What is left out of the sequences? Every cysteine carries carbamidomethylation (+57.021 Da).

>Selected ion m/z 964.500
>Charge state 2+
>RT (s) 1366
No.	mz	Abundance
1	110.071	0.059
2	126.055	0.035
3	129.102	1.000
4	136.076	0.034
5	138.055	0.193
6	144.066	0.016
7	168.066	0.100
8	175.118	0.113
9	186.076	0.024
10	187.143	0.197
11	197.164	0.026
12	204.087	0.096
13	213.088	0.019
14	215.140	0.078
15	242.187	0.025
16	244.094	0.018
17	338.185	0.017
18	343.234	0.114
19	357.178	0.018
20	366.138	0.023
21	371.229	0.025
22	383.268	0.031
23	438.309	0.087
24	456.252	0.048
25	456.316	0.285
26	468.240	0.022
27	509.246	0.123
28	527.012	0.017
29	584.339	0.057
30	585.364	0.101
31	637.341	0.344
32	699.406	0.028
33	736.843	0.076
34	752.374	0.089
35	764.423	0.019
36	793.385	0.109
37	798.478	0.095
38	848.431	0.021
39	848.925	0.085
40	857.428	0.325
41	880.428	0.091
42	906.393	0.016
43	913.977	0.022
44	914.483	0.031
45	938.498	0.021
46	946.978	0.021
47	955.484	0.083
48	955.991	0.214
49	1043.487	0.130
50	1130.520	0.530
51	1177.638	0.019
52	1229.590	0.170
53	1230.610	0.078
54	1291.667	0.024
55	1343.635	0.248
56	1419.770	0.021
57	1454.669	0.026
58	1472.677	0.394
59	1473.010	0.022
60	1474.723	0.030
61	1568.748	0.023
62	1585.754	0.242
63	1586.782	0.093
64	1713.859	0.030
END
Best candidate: TLKIENVSYQDKGNYR - 0.99
Modifications: none | Backbone bonds with an ion: 14 of 15 | Species: Homo sapiens | Measured neutral mass: 1926.985 Da
Matched peaks: 136.076 immonium Y, 175.118 y1, 187.143 a2, 215.140 b2, 242.187 LK internal, 244.094 EN internal, 338.185 y2, 343.234 b3, 357.178 IEN internal, 371.229 KIE internal, 438.309 b4-H2O, 456.316 b4, 509.246 y4, 585.364 b5, 637.341 y5, 699.406 b6, 736.843 y12²⁺, 752.374 y6, 793.385 y13²⁺, 798.478 b7, 848.431 y14-H2O²⁺, 848.925 y14-NH3²⁺, 857.428 y14²⁺, 880.428 y7, 913.977 y15²⁺, 914.483 y15²⁺ isotope, 955.484 p-H2O²⁺, 955.991 p-NH3²⁺, 1043.487 y8, 1130.520 y9, 1229.590 y10, 1291.667 b11, 1343.635 y11, 1419.770 b12, 1454.669 y12-H2O, 1472.677 y12, 1568.748 y13-NH3, 1585.754 y13, 1713.859 y14

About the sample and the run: Species of origin: Homo sapiens. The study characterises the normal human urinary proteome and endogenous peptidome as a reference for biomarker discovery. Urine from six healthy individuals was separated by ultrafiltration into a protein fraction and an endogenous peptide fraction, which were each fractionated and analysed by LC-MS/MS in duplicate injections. Recorded for this sample: material: urine; clinical group: healthy; extract: protein fraction (ultrafiltration retentate, digested); fraction: fraction 7-9; method: LC-MS/MS, Q Exactive. Fragmentation used: HCD.